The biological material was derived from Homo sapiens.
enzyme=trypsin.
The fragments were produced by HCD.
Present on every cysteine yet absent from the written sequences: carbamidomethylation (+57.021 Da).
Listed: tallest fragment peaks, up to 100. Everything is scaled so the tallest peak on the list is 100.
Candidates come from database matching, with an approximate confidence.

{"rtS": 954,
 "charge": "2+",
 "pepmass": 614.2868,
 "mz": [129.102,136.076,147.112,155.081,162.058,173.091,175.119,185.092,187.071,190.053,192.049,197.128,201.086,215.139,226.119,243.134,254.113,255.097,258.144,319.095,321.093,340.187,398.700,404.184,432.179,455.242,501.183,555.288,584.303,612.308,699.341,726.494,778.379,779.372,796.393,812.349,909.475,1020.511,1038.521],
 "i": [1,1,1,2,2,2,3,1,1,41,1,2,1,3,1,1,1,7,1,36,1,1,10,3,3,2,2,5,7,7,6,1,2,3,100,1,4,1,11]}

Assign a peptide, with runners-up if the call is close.
(+42.01)-M(+15.99)ELPSGPGPER - 99%

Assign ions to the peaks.
int(GP): 155.081
a1: 162.058
y1: 175.119
int(PS): 185.092
b1: 190.053
int(EL-28): 215.139
int(EL): 243.134
b2-64: 255.097
b2: 319.095
int(ELP): 340.187
y8(2+): 398.700
a3: 404.184
b3: 432.179
y9(2+): 455.242
y5: 555.288
y6: 612.308
y7: 699.341
y8-18: 778.379
y8-17: 779.372
y8: 796.393
y9: 909.475
y10-18: 1020.511
y10: 1038.521

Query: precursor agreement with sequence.
Theoretical m/z = 614.2873, thus error = -0.9 ppm.

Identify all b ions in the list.
b1, b2 and b3.

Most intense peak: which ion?
Ion: y8. m/z: 796.393. Corresponds to the last 8 residues (PSGPGPER), charge 1+.

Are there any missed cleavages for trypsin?
It has none.